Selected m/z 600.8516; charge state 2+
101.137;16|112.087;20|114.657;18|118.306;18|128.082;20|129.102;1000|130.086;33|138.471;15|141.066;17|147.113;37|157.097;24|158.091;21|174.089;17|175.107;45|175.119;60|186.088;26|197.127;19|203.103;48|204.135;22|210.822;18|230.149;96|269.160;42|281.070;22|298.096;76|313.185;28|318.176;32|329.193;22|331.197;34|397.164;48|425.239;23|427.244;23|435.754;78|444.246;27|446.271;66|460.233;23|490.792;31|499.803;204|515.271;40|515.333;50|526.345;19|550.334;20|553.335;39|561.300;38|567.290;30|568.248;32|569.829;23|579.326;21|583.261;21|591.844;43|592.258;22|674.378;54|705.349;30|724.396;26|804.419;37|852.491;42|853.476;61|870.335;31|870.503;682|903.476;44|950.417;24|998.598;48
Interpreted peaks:
y(1)-H2O: 129.10
y(8): 870.50
y(9)(2+): 499.80
TK internal: 230.15
y(8)(2+): 435.75
y(4): 446.27
y(8)-NH3: 853.48
y(6): 674.38
y(9): 998.60
b(2): 203.10
a(2): 175.11
parent-H2O(2+): 591.84
y(8)-H2O: 852.49
PVLDK internal: 553.34
y(5): 561.30
y(1): 147.11
b(3): 331.20
y(1)-NH3: 130.09
y(3): 318.18
y(9)-H2O(2+): 490.79
b(3)-H2O: 313.19
y(8)-NH3(2+): 427.24
PVLD internal: 425.24
y(2): 204.14
PV internal: 197.13
Putative peptide: TTKPVLDKNGK, probability 0.99
Modified residues: none; Chemical formula: C52H93N15O17; Precursor error: +1.0 ppm; Matched intensity: 74%; Observed mass: 1199.689 Da

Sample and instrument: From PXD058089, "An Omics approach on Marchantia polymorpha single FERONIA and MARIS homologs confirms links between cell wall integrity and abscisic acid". The sample comes from Marchantia polymorpha. Sample details: run type: fraction series; material: thallus with rhizoids; pooled conditions: Tak-1, Tak-2, Mpfer-1, Mpmri-1; extract: strong cation exchange fractionation; fraction: SCX fraction 8. Enzyme used for proteolysis: trypsin. Acquired on Q Exactive Plus with HCD.